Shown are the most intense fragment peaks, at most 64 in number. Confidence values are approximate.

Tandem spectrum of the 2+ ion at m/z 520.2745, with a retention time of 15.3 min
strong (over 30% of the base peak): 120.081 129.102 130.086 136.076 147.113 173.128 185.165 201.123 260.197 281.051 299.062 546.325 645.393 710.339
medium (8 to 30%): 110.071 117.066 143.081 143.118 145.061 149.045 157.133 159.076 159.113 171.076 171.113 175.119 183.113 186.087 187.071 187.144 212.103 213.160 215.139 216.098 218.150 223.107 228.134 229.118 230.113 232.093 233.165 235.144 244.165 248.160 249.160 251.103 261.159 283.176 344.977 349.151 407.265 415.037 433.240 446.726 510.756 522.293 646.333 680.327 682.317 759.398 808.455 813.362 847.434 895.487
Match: SGSYVLNATK - 0.99
Modifications: none
Theoretical neutral mass: 1038.5346 Da
Precursor error: -0.1 ppm
Matched intensity: 37%
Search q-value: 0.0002
Stretches of unproven order: S1-G2, N7-A8
What each peak is:
136.076,imm. Y
129.102,y1-H2O
645.393,y6
147.113,y1
546.325,y5
130.086,y1-NH3
808.455,y7
145.061,b2
433.240,y4
248.160,y2
232.093,b3
895.487,y8
117.066,a2

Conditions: The protein sample was treated with trypsin for digestion. MS/MS on Orbitrap Fusion, fragmentation by HCD.